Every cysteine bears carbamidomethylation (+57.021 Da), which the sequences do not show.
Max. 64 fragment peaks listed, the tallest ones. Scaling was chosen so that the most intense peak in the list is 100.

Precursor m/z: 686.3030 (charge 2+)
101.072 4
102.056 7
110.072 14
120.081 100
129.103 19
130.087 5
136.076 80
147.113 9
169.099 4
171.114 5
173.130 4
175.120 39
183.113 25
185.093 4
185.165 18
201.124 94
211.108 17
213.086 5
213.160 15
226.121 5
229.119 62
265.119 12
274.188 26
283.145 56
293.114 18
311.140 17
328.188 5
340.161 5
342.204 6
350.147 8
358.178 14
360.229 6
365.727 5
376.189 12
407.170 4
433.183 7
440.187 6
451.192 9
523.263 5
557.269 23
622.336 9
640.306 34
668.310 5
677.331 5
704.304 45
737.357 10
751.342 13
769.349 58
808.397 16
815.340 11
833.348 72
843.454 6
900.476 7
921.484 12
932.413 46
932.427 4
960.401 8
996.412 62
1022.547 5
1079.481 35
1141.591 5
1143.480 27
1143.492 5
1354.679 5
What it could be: {"EVFYEM(+15.99)N(-17.03)GEVR": "favoured, 70%"}
Observed mass: 1370.591 Da
Assignments:
m/z 102.056: a(1)
m/z 120.081: F immonium
m/z 136.076: Y immonium
m/z 175.120: y(1)
m/z 201.124: a(2)
m/z 211.108: b(2)-H2O
m/z 229.119: b(2)
m/z 265.119: int. YE-CO
m/z 274.188: y(2)
m/z 283.145: int. FY-CO
m/z 293.114: int. YE
m/z 311.140: int. FY
m/z 358.178: b(3)-H2O
m/z 376.189: b(3)
m/z 557.269: y(5)
m/z 640.306: y(6)-CH4SO
m/z 704.304: y(6)
m/z 769.349: y(7)-CH4SO
m/z 833.348: y(7)
m/z 932.413: y(8)-CH4SO
m/z 996.412: y(8)
m/z 1079.481: y(9)-CH4SO
m/z 1143.480: y(9)

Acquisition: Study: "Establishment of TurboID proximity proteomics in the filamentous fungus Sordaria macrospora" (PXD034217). In terms of species, the sample is from Sordaria macrospora. Experimental condition: material: mycelium; medium: Sordaria Westergaard's medium with 50 nM biotin and 40 mg/L arginine; time: 4 days growth; treatment: biotin boost 10 µM, 30 min; extract: biotin affinity purification (Strep-Tactin). enzyme=trypsin. Instrument = Q Exactive HF. Fragment m/z values are singly charged equivalents where a charge could be assigned, and as recorded otherwise.